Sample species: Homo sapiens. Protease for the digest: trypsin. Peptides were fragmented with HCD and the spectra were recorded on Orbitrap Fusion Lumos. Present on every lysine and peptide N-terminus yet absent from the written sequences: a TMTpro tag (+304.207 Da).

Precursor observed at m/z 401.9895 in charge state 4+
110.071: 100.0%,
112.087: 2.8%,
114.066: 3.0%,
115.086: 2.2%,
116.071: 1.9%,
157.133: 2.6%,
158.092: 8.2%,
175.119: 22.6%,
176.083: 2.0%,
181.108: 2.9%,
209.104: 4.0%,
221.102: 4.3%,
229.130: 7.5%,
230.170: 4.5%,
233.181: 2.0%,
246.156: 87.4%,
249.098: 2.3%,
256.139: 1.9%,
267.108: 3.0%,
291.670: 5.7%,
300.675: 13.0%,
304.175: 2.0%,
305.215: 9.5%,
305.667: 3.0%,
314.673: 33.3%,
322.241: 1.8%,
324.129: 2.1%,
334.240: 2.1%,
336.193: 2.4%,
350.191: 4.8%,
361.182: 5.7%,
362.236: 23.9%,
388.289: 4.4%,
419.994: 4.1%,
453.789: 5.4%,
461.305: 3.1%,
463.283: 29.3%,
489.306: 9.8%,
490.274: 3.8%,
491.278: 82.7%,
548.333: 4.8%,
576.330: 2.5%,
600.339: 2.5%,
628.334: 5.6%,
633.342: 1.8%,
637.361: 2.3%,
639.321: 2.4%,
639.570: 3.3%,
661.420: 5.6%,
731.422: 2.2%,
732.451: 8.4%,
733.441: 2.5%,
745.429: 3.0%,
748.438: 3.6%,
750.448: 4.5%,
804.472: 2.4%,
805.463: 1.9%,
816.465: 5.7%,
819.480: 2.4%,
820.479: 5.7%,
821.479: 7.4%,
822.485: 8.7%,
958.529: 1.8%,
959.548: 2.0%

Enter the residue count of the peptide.
9 amino acid residues.

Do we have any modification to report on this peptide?
No, none to report.

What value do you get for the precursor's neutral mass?
1603.929 Da, from (m/z − 1.00728) × 4.

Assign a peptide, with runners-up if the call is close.
1. GEHALKDAR | 0.99

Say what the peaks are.
175.119 y1; 246.156 y2; 361.182 y3; 453.789 y5++; 489.306 y6++; 362.236 b1; 491.278 b2; 628.334 b3; 314.673 b3++; 350.191 b4++; 158.092 y1-NH3; 229.130 y2-NH3; 305.667 b3-H2O++; 334.240 a1; 463.283 a2; 600.339 a3; 181.108 int. HA-CO; 209.104 int. HA; 249.098 int. EH-H2O; 267.108 int. EH; 548.333 int. KD; 661.420 int. LKD; 110.071 immonium H; 112.087 immonium R-NH3; 305.215 whole tag

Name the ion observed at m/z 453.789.
That's y5++ at m/z 453.789, in other words the last 5 residues (LKDAR), charge 2+.

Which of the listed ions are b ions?
b1, b2, b3 and b4.

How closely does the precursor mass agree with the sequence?
The m/z should be 401.9896 in theory, so the error is -0.1 ppm.

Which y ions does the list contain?
y1, y2, y3, y5 and y6.